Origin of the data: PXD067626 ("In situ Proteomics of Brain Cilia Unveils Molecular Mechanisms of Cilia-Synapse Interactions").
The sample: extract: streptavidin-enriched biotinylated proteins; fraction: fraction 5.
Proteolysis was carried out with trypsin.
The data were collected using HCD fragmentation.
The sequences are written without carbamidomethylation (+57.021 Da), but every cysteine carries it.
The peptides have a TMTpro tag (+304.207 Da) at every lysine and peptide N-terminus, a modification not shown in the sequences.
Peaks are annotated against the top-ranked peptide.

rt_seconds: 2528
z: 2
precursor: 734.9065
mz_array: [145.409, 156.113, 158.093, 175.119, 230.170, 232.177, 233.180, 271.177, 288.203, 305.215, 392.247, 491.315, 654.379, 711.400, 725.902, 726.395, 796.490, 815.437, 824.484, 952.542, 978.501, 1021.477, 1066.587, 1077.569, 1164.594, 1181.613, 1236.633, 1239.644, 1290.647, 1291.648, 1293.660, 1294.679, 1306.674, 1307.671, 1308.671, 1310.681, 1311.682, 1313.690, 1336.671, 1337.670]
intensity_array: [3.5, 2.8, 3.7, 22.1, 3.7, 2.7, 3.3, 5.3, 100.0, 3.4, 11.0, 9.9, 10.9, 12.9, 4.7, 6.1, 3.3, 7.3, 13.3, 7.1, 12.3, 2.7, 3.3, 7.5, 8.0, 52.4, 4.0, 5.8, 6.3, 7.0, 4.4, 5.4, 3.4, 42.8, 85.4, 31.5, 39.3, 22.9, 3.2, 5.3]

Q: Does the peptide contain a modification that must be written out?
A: No modifications to list.

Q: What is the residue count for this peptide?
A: Length: 10 residues.

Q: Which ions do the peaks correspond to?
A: 175.12 (y1); 288.20 (y2); 815.44 (y7); 978.50 (y8); 1077.57 (y9); 392.25 (b1); 491.32 (b2); 654.38 (b3); 711.40 (b4); 824.48 (b5); 952.54 (b6); 1066.59 (b7); 1181.61 (b8); 158.09 (y1-NH3); 271.18 (y2-NH3); 1164.59 (b8-NH3); 796.49 (a5); 725.90 (precursor-H2O++); 726.40 (precursor-NH3++); 305.22 (cleaved tag)

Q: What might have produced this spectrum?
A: SVYGLQNDIR, 99%

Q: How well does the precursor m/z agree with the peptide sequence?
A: Calculated m/z 734.9076 implies an error of -1.5 ppm.

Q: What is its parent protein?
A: Regulator of G-protein signaling 7 (Rgs7, O54829), residues 229 to 238.

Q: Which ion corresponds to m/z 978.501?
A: You are looking at y8 at m/z 978.501, which corresponds to the last 8 residues (YGLQNDIR), charge 1+.

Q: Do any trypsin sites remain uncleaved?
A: None were missed.